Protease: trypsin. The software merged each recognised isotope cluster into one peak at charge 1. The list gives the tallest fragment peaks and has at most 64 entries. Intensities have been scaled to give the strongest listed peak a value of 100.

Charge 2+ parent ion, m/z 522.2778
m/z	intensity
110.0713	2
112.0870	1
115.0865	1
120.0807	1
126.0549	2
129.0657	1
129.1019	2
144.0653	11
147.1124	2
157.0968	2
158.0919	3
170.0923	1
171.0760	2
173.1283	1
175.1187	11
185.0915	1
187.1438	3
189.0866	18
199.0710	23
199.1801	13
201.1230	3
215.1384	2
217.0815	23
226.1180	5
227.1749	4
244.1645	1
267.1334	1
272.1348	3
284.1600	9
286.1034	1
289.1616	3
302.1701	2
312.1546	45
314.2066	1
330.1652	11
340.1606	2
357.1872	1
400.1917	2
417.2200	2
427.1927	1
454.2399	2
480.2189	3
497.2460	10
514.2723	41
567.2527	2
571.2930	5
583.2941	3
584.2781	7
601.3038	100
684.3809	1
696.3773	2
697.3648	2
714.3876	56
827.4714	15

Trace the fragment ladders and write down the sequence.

In neutral form, the 2+ precursor at m/z 522.2778 has a mass of 1042.541 Da.

y ladder, read from the C-terminal end, beginning with water plus a proton (19.018):
y1 175.1187: +156.1009 = R
y2 289.1616: +114.0429 = N
y3 417.2200: +128.0584 = Q
y4 514.2723: +97.0523 = P
y5 601.3038: +87.0315 = S
y6 714.3876: +113.0838 = L/I
y7 827.4714: +113.0838 = L/I
Spacing between the final y ion and MH+: 216.08 = maybe D + T, or E + S; order not shown

b series | from N-terminus | start H+ (1.007):
b2 217.0815: +216.0742 = maybe D + T, or E + S; order not shown
b3 330.1652: +113.0837 = L/I

That gives [gap 216.0742]LLSPQNR; these steps do not settle the rest. L = Leu or Ile.

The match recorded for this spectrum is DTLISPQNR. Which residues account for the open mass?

216.0742: DT, 216.075 by calculation
The whole peptide comes to 1042.541 Da, against 1042.541 measured.

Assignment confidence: 99%
Fragment assignments: 112.0870: R-NH3 immonium; 157.0968: internal SP-CO; 158.0919: y1-NH3; 173.1283: internal IS-CO; 175.1187: y1; 185.0915: internal SP; 187.1438: internal TL-CO; 189.0866: a2; 199.0710: b2-H2O; 199.1801: internal LI-CO; 201.1230: internal IS; 215.1384: internal TL; 217.0815: b2; 226.1180: internal PQ; 227.1749: internal LI; 272.1348: y2-NH3; 289.1616: y2; 302.1701: a3; 312.1546: b3-H2O; 314.2066: internal LIS; 330.1652: b3; 340.1606: internal PQN; 400.1917: y3-NH3; 417.2200: y3; 427.1927: internal SPQN; 497.2460: y4-NH3; 514.2723: y4; 583.2941: y5-H2O; 584.2781: y5-NH3; 601.3038: y5; 696.3773: y6-H2O; 697.3648: y6-NH3; 714.3876: y6; 827.4714: y7